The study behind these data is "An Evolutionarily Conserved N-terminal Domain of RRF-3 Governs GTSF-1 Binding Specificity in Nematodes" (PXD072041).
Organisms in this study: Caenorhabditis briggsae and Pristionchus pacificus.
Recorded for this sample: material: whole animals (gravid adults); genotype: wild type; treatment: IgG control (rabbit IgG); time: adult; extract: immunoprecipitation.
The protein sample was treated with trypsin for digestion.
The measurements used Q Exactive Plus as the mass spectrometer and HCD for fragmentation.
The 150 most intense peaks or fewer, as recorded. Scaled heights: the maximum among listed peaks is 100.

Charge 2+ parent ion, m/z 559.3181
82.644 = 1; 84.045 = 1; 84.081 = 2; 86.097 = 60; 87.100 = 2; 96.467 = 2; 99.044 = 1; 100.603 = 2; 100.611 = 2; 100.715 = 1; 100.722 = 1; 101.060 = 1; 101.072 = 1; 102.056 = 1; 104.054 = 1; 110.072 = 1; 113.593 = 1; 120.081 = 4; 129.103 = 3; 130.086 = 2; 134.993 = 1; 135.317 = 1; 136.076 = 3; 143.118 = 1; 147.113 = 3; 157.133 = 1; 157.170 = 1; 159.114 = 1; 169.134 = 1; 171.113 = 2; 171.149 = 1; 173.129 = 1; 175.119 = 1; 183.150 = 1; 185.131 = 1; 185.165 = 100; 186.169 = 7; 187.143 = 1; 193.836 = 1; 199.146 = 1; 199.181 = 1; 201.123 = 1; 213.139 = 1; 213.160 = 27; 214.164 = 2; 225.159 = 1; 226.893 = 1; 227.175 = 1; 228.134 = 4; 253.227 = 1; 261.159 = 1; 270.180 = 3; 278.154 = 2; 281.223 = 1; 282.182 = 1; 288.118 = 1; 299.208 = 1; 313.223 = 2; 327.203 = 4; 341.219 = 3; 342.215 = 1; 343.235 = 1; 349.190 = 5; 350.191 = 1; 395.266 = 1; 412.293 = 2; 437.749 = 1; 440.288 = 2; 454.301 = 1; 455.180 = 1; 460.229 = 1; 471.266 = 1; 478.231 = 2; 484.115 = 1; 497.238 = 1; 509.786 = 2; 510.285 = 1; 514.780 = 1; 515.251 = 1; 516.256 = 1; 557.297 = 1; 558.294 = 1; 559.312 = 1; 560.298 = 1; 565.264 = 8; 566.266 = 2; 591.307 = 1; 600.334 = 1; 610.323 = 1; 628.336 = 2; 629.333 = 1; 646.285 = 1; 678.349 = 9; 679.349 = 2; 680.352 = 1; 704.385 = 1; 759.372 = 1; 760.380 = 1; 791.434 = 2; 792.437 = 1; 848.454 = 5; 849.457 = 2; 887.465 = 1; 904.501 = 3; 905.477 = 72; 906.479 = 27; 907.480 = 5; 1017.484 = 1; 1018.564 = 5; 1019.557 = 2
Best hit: VIGGLISEAMK
Est. probability: 99%
Modifications: none
Chemical formula: C49H88N12O15S
Theoretical neutral mass: 1116.6213 Da
Error: +0.3 ppm
Explained intensity: 87%
From protein: Heat shock protein 60 (WBGene00115030, A0A8R1YK42)
Location: 175-185
Observed mass: 1116.622 Da
Residues whose order the peaks leave open: none
Fragment ions: [(84.045, "imm E-H2O"), (84.081, "imm K-NH3"), (86.097, "imm L/I"), (87.100, "imm L/I M+1"), (102.056, "imm E"), (104.054, "imm M"), (129.103, "y1-H2O"), (130.086, "y1-NH3"), (143.118, "internal IG-CO"), (147.113, "y1"), (171.113, "internal IG"), (173.129, "internal IS-CO"), (185.165, "a2"), (186.169, "a2 M+1"), (199.181, "internal LI-CO"), (201.123, "internal IS"), (213.160, "b2"), (214.164, "b2 M+1"), (227.175, "internal LI"), (228.134, "internal IGG"), (270.180, "b3"), (278.154, "y2"), (288.118, "internal SEA"), (299.208, "a4"), (327.203, "b4"), (341.219, "internal IGGL"), (349.190, "y3"), (350.191, "y3 M+1"), (412.293, "a5"), (440.288, "b5"), (478.231, "y4"), (509.786, "y10(2+)"), (510.285, "y10(2+) M+1"), (565.264, "y5"), (566.266, "y5 M+1"), (678.349, "y6"), (679.349, "y6 M+1"), (680.352, "y6 M+2"), (791.434, "y7"), (792.437, "y7 M+1"), (848.454, "y8"), (849.457, "y8 M+1"), (887.465, "y9-H2O"), (905.477, "y9"), (906.479, "y9 M+1"), (907.480, "y9 M+2"), (1018.564, "y10")]